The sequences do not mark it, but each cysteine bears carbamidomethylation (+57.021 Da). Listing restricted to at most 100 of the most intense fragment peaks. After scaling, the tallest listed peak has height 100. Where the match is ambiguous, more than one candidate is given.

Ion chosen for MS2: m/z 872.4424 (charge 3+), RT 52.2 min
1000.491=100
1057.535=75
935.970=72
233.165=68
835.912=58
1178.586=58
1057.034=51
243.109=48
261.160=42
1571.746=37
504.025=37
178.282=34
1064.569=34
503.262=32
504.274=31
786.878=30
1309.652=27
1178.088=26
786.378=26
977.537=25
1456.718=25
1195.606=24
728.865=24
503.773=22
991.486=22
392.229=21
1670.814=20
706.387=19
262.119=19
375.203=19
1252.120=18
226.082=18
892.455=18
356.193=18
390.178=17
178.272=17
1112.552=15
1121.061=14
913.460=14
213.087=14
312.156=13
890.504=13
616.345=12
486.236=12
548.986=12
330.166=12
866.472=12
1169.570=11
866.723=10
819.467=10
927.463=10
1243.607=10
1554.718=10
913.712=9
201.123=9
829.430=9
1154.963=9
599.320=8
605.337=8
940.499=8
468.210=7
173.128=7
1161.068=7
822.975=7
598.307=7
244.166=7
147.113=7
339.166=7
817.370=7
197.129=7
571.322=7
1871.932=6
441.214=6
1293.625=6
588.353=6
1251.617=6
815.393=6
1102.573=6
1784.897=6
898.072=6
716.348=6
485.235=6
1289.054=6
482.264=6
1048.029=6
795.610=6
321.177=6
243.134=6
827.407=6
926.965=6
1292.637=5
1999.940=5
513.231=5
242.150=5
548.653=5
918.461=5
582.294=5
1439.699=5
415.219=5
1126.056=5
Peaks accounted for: 147.113 = y1, 173.128 = internal SI-28, 201.123 = internal SI, 233.165 = a2, 242.150 = internal QL, 243.109 = internal NQ, 243.134 = internal LE, 261.160 = b2, 262.119 = internal FN, 312.156 = internal LES-18, 321.177 = y3, 330.166 = internal LES, 356.193 = internal NQL, 375.203 = b3, 390.178 = internal FNQ, 415.219 = internal SIVD, 485.235 = internal NQLE, 486.236 = b4-17, 503.262 = b4, 588.353 = a5, 598.307 = y11^2+, 599.320 = b5-17, 605.337 = y5, 616.345 = b5, 706.387 = y6, 728.865 = y13^2+, 786.378 = y14^2+, 786.878 = y14^2+ M+1, 815.393 = b7-17, 819.467 = y7, 835.912 = y15^2+, 890.504 = y8, 892.455 = y16^2+, 926.965 = y17-18^2+, 927.463 = y17-17^2+, 935.970 = y17^2+, 977.537 = y9, 991.486 = y18-18^2+, 1000.491 = y18^2+, 1048.029 = y19-18^2+, 1057.034 = y19^2+, 1057.535 = y19^2+ M+1, 1064.569 = y10, 1112.552 = y20-17^2+, 1121.061 = y20^2+, 1169.570 = y21-17^2+, 1178.088 = y21^2+, 1178.586 = y11-17, 1195.606 = y11, 1251.617 = y22^2+, 1252.120 = y22^2+ M+1, 1309.652 = y12, 1439.699 = y13-17, 1456.718 = y13, 1554.718 = y14-17, 1571.746 = y14, 1670.814 = y15
Best match: IFNQLESIVDFNMSSALTRQSSK, very strong
Modifications: none | Theoretical neutral mass: 2614.3061 Da | Precursor error: -0.3 ppm | Matched intensity: 74% | Cleavages seen: 20 of 22 | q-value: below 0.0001 | Taxon: Homo sapiens

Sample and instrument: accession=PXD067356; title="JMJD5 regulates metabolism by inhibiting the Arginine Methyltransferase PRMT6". Species listed for the study: Homo sapiens and Mus musculus. Sample details: genotype: JMJD5 wild type. Peptides were generated by digestion with trypsin. Mass spectrometer: Orbitrap Fusion Lumos. Fragmentation method: HCD.